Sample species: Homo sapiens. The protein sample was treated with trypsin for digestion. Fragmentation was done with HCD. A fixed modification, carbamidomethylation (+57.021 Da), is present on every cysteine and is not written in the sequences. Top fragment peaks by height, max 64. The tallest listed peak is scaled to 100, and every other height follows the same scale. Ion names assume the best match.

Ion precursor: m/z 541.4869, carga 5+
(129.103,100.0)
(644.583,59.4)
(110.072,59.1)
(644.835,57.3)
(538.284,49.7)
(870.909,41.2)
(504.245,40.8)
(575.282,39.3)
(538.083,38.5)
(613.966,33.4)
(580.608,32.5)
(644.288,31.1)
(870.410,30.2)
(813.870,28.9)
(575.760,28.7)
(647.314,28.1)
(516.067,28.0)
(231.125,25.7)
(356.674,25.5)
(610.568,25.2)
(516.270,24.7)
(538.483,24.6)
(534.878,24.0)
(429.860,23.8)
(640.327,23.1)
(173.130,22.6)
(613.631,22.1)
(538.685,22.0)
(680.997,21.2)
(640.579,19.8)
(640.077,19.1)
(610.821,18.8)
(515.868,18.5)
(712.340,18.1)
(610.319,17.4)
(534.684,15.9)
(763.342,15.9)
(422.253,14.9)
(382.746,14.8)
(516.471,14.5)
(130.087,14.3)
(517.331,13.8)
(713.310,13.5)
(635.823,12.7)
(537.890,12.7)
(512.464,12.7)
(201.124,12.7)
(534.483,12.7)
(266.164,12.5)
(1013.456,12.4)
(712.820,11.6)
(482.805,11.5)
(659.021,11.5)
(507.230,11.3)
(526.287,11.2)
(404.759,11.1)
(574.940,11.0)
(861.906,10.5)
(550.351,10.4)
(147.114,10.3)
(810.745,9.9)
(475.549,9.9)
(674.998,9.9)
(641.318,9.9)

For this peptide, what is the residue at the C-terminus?
Lysine (K)

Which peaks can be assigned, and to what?
  147.114 y1 +K
  504.245 y5
  575.282 y6 +A
  712.340 y7 +H
  356.674 y7++
  1013.456 y9 +WD
  507.230 y9++
  575.760 y10++ +H
  644.288 y11++ +H
  429.860 y11+++
  712.820 y12++ +H
  475.549 y12+++
  763.342 y13++ +T
  813.870 y14++ +T
  870.410 y15++ +L
  580.608 y15+++
  613.631 y16+++ +V
  647.314 y17+++ +T
  680.997 y18+++ +T
  515.868 y23^5
  266.164 b2 +KH
  422.253 b4 +GV
  550.351 b5 +K
  382.746 b7++ +LT
  482.805 b9++ +TV
  129.103 y1-H2O
  130.087 y1-NH3
  861.906 y15-NH3++
  537.890 prec-H2O^5
  538.083 prec-NH3^5
  173.130 int. TV-CO
  201.124 int. TV
  110.072 Imm-H
  516.067 y23^5 isotope
  516.270 y23^5 2nd isotope
  516.471 y23^5 3rd isotope
  538.284 prec-NH3^5 isotope
  538.483 prec-NH3^5 2nd isotope
  538.685 prec-NH3^5 3rd isotope
  613.966 y16+++ isotope
  870.909 y15++ isotope

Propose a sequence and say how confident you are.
{"KHGVKLTTVLTTHHHWDHAGGNEK": "confident"}